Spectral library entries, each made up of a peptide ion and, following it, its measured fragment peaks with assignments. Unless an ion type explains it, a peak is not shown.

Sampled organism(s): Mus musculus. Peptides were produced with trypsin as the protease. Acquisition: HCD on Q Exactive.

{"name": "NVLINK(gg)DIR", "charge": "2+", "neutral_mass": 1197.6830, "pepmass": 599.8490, "mass_to_charge": [86.097,175.119,186.123,214.119,288.203,327.203,403.230,645.368,759.411,872.496,985.578], "ab": [42,8,100,65,34,37,5,6,44,59,76], "label": ["imm(L/I)","y1","a2","b2","y2","b3","y3","y4","y5","y6","y7"]}
Estimated probability: 99%